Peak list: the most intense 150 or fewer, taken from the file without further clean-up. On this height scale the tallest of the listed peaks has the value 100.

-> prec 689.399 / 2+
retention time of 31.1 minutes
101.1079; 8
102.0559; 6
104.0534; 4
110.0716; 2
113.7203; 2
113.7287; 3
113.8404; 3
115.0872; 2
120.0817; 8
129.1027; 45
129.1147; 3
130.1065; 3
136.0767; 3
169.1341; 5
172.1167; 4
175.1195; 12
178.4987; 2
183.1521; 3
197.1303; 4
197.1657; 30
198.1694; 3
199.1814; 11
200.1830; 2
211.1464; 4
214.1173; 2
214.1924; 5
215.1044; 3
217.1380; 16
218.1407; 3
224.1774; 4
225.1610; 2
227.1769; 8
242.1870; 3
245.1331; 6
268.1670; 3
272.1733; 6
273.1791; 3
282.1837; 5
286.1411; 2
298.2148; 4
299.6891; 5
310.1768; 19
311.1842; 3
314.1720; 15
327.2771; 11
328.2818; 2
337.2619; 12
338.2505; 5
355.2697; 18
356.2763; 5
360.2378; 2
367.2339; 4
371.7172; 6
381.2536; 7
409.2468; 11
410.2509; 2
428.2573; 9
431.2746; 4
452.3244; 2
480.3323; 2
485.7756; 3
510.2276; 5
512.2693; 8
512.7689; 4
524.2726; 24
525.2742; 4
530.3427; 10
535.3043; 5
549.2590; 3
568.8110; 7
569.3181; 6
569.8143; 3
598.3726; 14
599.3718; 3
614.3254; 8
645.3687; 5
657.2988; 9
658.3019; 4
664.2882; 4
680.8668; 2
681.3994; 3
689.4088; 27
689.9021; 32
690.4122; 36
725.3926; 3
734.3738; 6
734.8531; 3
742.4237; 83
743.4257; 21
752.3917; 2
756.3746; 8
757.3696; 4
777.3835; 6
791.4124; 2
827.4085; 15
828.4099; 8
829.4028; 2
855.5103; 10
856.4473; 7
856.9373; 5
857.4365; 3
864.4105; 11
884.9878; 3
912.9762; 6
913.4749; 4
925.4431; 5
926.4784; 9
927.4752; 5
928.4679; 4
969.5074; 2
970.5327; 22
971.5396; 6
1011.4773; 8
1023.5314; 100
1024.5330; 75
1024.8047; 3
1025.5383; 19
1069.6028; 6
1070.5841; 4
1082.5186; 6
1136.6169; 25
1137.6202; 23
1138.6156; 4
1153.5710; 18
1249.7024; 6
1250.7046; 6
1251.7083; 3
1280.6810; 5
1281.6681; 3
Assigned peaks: 175.12 (y1 +R) | 510.23 (y4 +GYD) | 657.30 (y5 +F) | 756.37 (y6 +V) | 827.41 (y7 +A) | 926.48 (y8 +V) | 1023.53 (y9 +P) | 512.27 (y9^2) | 1136.62 (y10 +L) | 568.81 (y10^2) | 1249.70 (y11 +I) | 242.19 (b2 +KI) | 355.27 (b3 +L) | 452.32 (b4 +P) | 224.18 (b2-H2O) | 225.16 (b2-NH3) | 337.26 (b3-H2O) | 101.11 (a1) | 214.19 (a2) | 327.28 (a3) | 268.17 (int PVA) | 367.23 (int PVAV) | 381.25 (int LPVA) | 120.08 (immonium F) | 129.11 (immonium R) | 136.08 (immonium Y) | 328.28 (a3 isotope) | 356.28 (b3 isotope) | 512.77 (y9^2 isotope) | 569.32 (y10^2 isotope) | 569.81 (y10^2 2nd isotope) | 658.30 (y5 isotope) | 828.41 (y7 isotope) | 927.48 (y8 isotope) | 1024.53 (y9 isotope) | 1025.54 (y9 2nd isotope) | 1137.62 (y10 isotope) | 1138.62 (y10 2nd isotope) | 1250.70 (y11 isotope) | 1251.71 (y11 2nd isotope)
Candidates, best first:
* KILPVAVFGYDR (very strong)
Modifications: none
Intensity explained: 39%
Backbone bonds with an ion: 9 of 11
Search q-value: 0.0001
Residues the ladder does not order: G9-D11
Further peaks fit a co-eluting peptide: IIAAFSLDTEGSR [z=2] - 227.18 (b2) | 298.21 (b3) | 664.29 (y6) | 864.41 (y8) | 1011.48 (y9) | 1082.52 (y10)

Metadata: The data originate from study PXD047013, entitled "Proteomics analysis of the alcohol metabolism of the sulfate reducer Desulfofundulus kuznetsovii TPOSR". In terms of species, the sample is from Desulfofundulus sp. TPOSR. Cell pellets sonicated in Tris-HCl, reduced (DTT), denatured (urea), alkylated (acrylamide), protein aggregation capture on magnetic beads, trypsin digestion, C8 cleanup; nanoLC C18 50 min gradient, Orbitrap Exploris 480 MS/MS, label-free quantification. The peptides result from digestion with trypsin. Precursors were fragmented using HCD; instrument: Orbitrap Exploris 480.